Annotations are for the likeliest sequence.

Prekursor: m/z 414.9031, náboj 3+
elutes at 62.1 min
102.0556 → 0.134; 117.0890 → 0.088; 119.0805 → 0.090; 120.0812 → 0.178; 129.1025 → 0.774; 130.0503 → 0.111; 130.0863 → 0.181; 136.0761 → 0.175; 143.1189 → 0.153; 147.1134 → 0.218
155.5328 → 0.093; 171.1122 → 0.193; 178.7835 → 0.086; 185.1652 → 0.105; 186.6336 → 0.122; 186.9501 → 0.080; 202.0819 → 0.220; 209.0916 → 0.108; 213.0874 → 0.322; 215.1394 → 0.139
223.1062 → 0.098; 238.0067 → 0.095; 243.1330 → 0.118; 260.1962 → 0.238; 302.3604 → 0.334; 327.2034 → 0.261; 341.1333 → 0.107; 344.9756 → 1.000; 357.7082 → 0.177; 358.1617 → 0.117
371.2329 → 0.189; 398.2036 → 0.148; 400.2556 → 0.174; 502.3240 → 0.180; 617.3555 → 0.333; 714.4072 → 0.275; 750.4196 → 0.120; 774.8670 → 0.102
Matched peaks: 147.1134 (y1 +K); 260.1962 (y2 +L); 502.3240 (y4 +IE); 617.3555 (y5 +D); 714.4072 (y6 +P); 357.7082 (y6++); 400.2556 (b4); 129.1025 (y1-H2O); 130.0863 (y1-NH3); 371.2329 (y3-H2O); 358.1617 (internal DIE); 102.0556 (E immonium)
Ranking:
1. TKGLEPDIELK 99%
Modified residues: none
Molecular formula: C55H95N13O19
Theoretical neutral mass: 1241.6867 Da
Precursor mass error: +0.6 ppm
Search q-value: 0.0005
From protein: Exoribonuclease II, mitochondrial (DSS1, P39112)
Position in protein: 81-91
Precursor neutral mass: 1241.687 Da

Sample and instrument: The sample derives from Saccharomyces cerevisiae. Conditions of this sample: material: isolated mitochondria; extract: digitonin-solubilised protein complexes, blue native gel slice; fraction: gel slice 113. Protease used: trypsin. These spectra were measured on Orbitrap Exploris 480.